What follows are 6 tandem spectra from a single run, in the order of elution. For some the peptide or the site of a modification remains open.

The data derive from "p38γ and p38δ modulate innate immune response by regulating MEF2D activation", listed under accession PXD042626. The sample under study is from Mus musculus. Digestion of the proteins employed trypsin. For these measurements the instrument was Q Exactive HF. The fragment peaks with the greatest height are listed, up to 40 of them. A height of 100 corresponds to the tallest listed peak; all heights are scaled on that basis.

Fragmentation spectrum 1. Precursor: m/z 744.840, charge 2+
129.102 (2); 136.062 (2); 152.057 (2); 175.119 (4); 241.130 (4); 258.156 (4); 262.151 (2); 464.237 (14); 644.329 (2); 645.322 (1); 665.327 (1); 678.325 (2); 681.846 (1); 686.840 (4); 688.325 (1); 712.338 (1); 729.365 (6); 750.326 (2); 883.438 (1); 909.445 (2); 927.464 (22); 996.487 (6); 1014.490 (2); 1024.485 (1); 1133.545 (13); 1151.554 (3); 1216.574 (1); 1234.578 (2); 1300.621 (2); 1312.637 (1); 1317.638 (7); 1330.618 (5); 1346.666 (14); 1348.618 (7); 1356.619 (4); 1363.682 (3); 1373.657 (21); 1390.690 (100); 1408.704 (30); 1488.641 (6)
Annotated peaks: y1+ = 175.119; b2-NH3+ = 241.130; b2+ = 258.156; y8++ = 464.237; y11-H3PO4++ = 645.322; y6-NH3+ = 712.338; y6+ = 729.365; y8+ = 927.464; y9-H3PO4+ = 996.487; y10-H3PO4+ = 1133.545; b11-H3PO4+ = 1216.574
Proposed sequence: TRHS[Phospho]PTPQQSNR [95%]
Chemical formula: C56H94N23O23P
Stretches of unproven order: T1-R2, H3-S4, P5-T6, P7-N11

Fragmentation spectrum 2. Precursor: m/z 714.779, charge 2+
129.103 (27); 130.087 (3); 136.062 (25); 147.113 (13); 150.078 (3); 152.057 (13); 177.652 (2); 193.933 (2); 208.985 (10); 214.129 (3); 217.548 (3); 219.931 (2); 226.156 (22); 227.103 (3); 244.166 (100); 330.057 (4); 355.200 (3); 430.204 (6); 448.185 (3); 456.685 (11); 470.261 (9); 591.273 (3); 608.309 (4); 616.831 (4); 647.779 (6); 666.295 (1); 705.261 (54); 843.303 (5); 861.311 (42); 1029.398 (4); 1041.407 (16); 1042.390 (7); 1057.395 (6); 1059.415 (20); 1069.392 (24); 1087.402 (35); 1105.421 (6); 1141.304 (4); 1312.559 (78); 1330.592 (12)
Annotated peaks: y1-H2O+ = 129.103; y1-NH3+ = 130.087; y1+ = 147.113; b2+ = 214.129; y2-H2O+ = 226.156; internal PE = 227.103; y2+ = 244.166; y3-H2O+ = 355.200; b4+ = 430.204; y4+ = 470.261; b6+ = 705.261; b8-H3PO4+ = 861.311; b10-H3PO4+ = 1087.402
Proposed sequence: GRSEC[Carbamidomethyl]DSS[Phospho]PEPK [80%]; alternatively GRSEC[Carbamidomethyl]DS[Phospho]SPEPK [20%]
Same sequence; the site is what is uncertain.

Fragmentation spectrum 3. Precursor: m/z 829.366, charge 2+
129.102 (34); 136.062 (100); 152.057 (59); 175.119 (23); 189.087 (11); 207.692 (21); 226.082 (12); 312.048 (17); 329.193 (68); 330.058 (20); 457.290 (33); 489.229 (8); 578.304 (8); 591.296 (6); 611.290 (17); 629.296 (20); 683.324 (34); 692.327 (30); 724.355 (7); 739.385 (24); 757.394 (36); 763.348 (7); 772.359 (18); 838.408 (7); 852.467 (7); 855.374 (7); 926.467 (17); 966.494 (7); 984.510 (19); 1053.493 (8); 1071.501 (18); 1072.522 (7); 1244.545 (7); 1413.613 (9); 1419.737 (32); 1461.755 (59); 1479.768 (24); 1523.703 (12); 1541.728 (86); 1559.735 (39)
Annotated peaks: y1-H2O+ = 129.102; b2+ = 189.087; y4+ = 457.290; y8-H3PO4+ = 757.394; y8+ = 855.374; y10-H3PO4+ = 984.510; b15-H3PO4+ = 1413.613
Proposed sequence: STGDSQNLGSSS[Phospho]PGRK [50%]; alternatively STGDSQNLGS[Phospho]SSPGRK [15%]; alternatively STGDSQNLGSS[Phospho]SPGRK [15%]; alternatively KSTGDS[Phospho]QNLGSSSPGR [10%]

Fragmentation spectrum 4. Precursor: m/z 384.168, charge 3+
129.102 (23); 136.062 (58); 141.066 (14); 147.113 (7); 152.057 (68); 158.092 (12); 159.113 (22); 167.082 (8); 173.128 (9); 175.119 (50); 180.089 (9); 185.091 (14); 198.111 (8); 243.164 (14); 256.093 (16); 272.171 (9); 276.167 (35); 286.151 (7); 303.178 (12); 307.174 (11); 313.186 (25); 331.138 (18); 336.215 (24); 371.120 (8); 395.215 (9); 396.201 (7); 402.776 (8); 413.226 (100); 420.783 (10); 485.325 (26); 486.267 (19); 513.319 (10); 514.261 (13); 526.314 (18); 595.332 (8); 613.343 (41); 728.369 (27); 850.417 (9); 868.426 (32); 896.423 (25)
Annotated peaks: y1-NH3+ = 158.092; b2-H2O+ = 167.082; y1+ = 175.119; b2+ = 185.091; y3-H2O++ = 198.111; y2+ = 276.167; y5++ = 307.174; y3-H2O+ = 395.215; y3-NH3+ = 396.201; y3+ = 413.226; y4+ = 526.314; y5-H2O+ = 595.332; y5+ = 613.343; y6+ = 728.369; y8-H3PO4+ = 868.426
Proposed sequence: SPS[Phospho]ADSIHTR [60%]; alternatively S[Phospho]PSADSIHTR [35%]
Same sequence; the site is what is uncertain.

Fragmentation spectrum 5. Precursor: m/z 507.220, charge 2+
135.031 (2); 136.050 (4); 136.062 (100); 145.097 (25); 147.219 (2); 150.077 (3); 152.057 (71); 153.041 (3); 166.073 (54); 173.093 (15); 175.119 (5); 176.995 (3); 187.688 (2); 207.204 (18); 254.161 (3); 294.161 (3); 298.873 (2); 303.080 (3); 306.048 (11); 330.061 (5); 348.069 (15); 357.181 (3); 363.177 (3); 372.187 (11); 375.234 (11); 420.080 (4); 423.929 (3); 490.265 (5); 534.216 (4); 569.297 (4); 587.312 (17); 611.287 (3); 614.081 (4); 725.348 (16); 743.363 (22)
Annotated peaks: a2+ = 145.097; b2+ = 173.093; y1+ = 175.119; y5++ = 294.161; y7-H3PO4++ = 372.187; y3+ = 375.234; y4+ = 490.265; y5-H2O+ = 569.297; y5+ = 587.312; y7-H3PO4+ = 743.363
Proposed sequence: TASS[Phospho]PDSLR [60%]; alternatively TAS[Phospho]SPDSLR [40%]
Same sequence; the site is what is uncertain.

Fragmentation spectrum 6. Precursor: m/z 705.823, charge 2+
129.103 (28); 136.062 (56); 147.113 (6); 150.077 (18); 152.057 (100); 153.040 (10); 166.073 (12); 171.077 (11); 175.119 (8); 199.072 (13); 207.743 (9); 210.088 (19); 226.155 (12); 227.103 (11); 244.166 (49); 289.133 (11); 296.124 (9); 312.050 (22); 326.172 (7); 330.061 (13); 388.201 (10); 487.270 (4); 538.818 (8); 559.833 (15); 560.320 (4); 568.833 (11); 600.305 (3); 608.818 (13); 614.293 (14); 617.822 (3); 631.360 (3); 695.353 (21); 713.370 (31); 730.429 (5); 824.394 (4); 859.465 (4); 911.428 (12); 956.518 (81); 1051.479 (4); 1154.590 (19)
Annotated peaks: y1-H2O+ = 129.103; y1+ = 147.113; y2-H2O+ = 226.155; y2+ = 244.166; internal PEV = 326.172; internal VC[Carbamidomethyl]K = 388.201; internal VC[Carbamidomethyl]KV = 487.270; internal PEVC[Carbamidomethyl]K = 614.293; y5+ = 631.360; internal PEVC[Carbamidomethyl]KV = 713.370; y6+ = 730.429; y7+ = 859.465; y8+ = 956.518; y10-H2O+ = 1154.590
Proposed sequence: AS[Phospho]SEPEVC[Carbamidomethyl]KVPK [65%]; alternatively ASS[Phospho]EPEVC[Carbamidomethyl]KVPK [35%]
Same sequence; the site is what is uncertain.